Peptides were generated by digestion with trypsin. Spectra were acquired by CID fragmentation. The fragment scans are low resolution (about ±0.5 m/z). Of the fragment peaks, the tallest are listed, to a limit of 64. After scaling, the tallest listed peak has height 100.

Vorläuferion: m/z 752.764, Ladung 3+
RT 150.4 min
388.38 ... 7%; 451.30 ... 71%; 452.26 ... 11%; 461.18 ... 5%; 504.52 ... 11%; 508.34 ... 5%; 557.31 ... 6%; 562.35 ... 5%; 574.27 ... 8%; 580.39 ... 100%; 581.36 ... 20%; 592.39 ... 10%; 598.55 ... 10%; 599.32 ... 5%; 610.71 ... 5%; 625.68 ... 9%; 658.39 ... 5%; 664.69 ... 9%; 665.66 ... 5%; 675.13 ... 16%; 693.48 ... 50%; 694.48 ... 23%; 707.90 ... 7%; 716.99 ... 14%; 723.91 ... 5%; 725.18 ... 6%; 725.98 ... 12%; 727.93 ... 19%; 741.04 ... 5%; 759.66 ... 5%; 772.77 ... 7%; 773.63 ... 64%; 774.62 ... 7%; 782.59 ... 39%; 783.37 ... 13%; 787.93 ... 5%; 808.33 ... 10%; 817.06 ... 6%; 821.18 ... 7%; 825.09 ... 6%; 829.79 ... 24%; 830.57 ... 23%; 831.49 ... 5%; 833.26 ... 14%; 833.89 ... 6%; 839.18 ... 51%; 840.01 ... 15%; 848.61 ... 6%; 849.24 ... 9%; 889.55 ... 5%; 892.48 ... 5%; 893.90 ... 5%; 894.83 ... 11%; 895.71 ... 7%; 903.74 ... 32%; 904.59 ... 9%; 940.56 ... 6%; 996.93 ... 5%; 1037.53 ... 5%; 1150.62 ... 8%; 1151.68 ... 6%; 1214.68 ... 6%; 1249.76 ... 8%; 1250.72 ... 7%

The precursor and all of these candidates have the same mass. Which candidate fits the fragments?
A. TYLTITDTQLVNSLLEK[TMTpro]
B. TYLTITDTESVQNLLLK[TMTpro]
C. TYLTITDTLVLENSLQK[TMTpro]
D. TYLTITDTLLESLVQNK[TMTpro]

It's A: TYLTITDTQLVNSLLEK[TMTpro]. The b and y ions that match come to 16 for A, 10 for B, 10 for C and 9 for D.

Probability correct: 99%
Annotation: 580.39 (y2), 451.30 (y1), 773.63 (b14-H2O^2 or y11-H2O^2), 839.18 (b15^2), 693.48 (y3), 782.59 (y11^2 or b14^2), 903.74 (b16^2), 694.48 (y3 13C), 581.36 (y2 13C), 833.26 (y12^2), 725.98 (b13^2), 504.52 (y6^2), 452.26 (y1 13C), 808.33 (b7), 592.39 (b5), 625.68 (b11^2), 1249.76 (b11), 574.27 (b5-H2O), 1150.62 (b10), 1250.72 (b11 13C), 725.18 (y10^2), 1151.68 (b10 13C), 889.55 (y13^2), 562.35 (y2-H2O), 1037.53 (b9), 461.18 (b4-H2O)